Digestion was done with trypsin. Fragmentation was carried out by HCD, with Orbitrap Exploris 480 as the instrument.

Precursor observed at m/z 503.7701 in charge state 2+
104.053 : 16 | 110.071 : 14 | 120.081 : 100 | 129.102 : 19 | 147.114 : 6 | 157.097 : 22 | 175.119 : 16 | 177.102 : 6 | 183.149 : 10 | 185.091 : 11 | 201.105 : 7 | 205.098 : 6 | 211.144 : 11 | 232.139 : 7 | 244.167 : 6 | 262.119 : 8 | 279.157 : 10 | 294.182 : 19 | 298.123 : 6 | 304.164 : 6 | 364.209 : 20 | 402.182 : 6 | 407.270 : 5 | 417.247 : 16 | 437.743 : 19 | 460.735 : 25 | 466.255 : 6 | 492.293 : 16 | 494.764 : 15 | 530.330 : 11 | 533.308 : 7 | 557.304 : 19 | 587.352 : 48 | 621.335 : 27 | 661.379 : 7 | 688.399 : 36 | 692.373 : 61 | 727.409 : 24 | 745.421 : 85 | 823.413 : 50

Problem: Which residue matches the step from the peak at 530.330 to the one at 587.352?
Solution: It works out to 57.022, which fits glycine (G) (residue mass 57.021).

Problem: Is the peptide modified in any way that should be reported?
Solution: No modification to report.

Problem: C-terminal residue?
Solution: R, that is, arginine.

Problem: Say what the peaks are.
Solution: 120.081 [F immonium], 745.421 [y(7)], 587.352 [y(5)], 688.399 [y(6)], 727.409 [y(7)-H2O], 364.209 [y(7)-H2O²⁺], 294.182 [y(5)²⁺], 437.743 [y(8)-H2O²⁺], 175.119 [y(1)], 417.247 [y(3)], 494.764 [prec-H2O²⁺], 530.330 [y(4)], 262.119 [b(3)], 177.102 [internal GF-CO], 205.098 [internal GF], 466.255 [y(9)-H2O²⁺], 402.182 [b(5)-H2O], 304.164 [y(2)]

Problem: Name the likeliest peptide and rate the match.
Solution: GGFGTGLLER
How sure: confident, 99%
Close rivals: n/a
Another precursor seems to contribute: SPMAEGLFR [z=2] - 185.091 [b(2)], 492.293 [y(4)], 621.335 [y(5)], 692.373 [y(6)], 823.413 [y(7)]